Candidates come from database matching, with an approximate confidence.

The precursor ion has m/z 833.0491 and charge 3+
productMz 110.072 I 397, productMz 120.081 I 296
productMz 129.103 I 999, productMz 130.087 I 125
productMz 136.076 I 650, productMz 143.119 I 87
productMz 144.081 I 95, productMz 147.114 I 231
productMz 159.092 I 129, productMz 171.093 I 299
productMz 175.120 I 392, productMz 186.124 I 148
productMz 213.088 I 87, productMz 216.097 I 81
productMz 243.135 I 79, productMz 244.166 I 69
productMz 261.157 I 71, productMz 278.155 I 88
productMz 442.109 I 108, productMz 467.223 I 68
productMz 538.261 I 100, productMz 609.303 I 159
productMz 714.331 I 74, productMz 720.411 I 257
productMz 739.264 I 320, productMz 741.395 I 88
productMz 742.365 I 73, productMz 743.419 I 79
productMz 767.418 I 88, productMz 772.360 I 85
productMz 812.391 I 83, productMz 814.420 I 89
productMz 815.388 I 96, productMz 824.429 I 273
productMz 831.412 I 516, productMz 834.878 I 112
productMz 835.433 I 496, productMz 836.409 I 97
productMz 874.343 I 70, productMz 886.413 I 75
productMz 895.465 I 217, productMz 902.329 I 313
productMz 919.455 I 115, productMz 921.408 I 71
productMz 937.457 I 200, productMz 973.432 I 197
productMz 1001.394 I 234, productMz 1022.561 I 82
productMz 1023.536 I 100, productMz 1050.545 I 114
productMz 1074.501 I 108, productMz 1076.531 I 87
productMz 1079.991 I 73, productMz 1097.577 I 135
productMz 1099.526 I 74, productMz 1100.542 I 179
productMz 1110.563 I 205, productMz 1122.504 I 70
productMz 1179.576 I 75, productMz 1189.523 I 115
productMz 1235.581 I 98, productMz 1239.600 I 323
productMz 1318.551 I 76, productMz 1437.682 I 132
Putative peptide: NARPYSFTIEEDTSNYAAYER (99%)
Modifications: none | Molecular formula: C109H157N29O39 | Calculated mass: 2496.1193 Da | Error: +2.5 ppm | Share of listed intensity explained: 26% | Cleavages seen: 13 of 20 | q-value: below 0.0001 | Order not shown by the fragments: N1-F7, Y19-E20
Peak labels: 175.120 -> y1; 467.223 -> y3; 538.261 -> y4; 609.303 -> y5; 772.360 -> y6; 886.413 -> y7; 973.432 -> y8; 1074.501 -> y9; 1189.523 -> y10; 1318.551 -> y11; 836.409 -> b7; 937.457 -> b8; 1050.545 -> b9; 1179.576 -> b10; 919.455 -> b8-H2O; 120.081 -> immonium F; 136.076 -> immonium Y

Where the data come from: Digestion protease: trypsin. These are HCD spectra.